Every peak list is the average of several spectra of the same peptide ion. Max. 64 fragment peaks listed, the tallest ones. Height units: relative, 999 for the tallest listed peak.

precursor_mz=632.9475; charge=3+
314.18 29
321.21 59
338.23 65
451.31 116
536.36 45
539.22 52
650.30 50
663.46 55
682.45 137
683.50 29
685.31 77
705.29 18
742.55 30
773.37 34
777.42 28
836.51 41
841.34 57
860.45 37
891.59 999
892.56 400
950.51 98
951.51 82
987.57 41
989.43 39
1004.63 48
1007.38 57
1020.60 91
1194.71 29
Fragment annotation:
m/z 338.23: y2
m/z 451.31: y3
m/z 891.59: y7
m/z 1020.60: y8
m/z 1194.71: y10
m/z 321.21: y2-NH3
m/z 663.46: y5-H2O
m/z 777.42: y6-NH3
m/z 685.31: b6-H2O
m/z 892.56: y7 13C
Top candidate: HDDTSM[+15.9949]SSEPIETIYR - fairly confident, 90%
Bonds covered: 5 of 15

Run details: Taxon: Zea mays. Method used for fragmentation: HCD. Expect fragment mass errors of up to 0.5 m/z.